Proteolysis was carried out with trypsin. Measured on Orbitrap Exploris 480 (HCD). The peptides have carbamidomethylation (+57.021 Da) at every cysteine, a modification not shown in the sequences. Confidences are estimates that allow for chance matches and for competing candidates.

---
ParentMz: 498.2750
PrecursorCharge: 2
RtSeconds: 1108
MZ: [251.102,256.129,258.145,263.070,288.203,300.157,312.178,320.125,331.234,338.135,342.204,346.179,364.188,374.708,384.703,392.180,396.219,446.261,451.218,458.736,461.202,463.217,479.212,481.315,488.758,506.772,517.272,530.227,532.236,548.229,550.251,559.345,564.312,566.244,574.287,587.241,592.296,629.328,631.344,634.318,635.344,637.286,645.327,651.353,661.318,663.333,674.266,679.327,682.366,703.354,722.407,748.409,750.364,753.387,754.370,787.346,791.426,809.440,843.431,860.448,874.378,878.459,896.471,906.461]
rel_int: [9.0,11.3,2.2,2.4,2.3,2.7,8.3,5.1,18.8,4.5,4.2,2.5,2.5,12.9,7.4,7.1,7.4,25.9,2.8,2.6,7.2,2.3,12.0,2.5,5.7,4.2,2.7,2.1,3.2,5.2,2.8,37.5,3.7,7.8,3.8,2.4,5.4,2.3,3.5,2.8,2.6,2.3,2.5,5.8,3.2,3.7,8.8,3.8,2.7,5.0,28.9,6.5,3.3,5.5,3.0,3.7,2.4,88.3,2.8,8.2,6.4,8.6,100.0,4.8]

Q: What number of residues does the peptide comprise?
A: It contains 9 residues.

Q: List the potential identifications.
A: VSSYIDLAK 0.99

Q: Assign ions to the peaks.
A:
331.23  y3
446.26  y4
559.35  y5
722.41  y6
809.44  y7
896.47  y8
791.43  y7-H2O
396.22  y7-H2O++
878.46  y8-H2O
256.13  b3-H2O
251.10  int SY
300.16  int DLA
320.13  int SSY-H2O
338.14  int SSY
342.20  int IDL
346.18  int SYI-H2O
364.19  int SYI
392.18  int YID
451.22  int SSYI
479.21  int SYID

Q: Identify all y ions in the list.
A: y3, y4, y5, y6, y7 and y8.

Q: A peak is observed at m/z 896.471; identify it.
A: The annotation at m/z 896.471 is y8, which stands for the last 8 residues (SSYIDLAK), charge 1+.